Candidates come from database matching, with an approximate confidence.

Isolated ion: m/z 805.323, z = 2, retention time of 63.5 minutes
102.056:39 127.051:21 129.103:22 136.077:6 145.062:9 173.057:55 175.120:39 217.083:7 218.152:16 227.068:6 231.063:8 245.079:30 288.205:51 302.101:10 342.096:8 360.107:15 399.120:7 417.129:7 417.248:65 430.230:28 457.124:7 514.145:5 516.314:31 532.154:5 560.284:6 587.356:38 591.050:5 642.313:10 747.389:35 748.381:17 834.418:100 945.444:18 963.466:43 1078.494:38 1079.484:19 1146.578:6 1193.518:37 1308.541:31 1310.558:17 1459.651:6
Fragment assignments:
| m/z | ion |
|---|---|
| 102.056 | imm E |
| 145.062 | a2 |
| 173.057 | b2 |
| 175.120 | y1 |
| 217.083 | int(ES) |
| 227.068 | int(DE-H2O) |
| 231.063 | int(DD) |
| 245.079 | int(DE) |
| 288.205 | y2 |
| 302.101 | b3 |
| 342.096 | int(DED-H2O) |
| 360.107 | int(DED) |
| 399.120 | b4-H2O |
| 417.129 | b4 |
| 417.248 | y3 |
| 514.145 | b5-H2O |
| 516.314 | y4 |
| 532.154 | b5 |
| 587.356 | y5 |
| 747.389 | y6 |
| 834.418 | y7 |
| 945.444 | y8-H2O |
| 963.466 | y8 |
| 1078.494 | y9 |
| 1193.518 | y10 |
| 1308.541 | y11 |
Shortlist:
- GDEDDDESC[Carbamidomethyl]AVELR (0.99)
Mods: carbamidomethylation on C9
Elemental formula: C61H96N18O31S
Calculated mass: 1608.6210 Da
Explained intensity: 80%
Bonds covered: 12 of 13
Source protein: Ribosomal protein S6 kinase alpha-4 (RPS6KA4, O75676)
Residues: 2-15
Protein's organism: Homo sapiens
Observed mass: 1608.631 Da
Residues the ladder does not order: G1-D2

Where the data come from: Sampled organism(s): Homo sapiens. Sample details: strain: HMEC; material: cell line. The proteins had been digested by trypsin. Note that fragmentation was by HCD.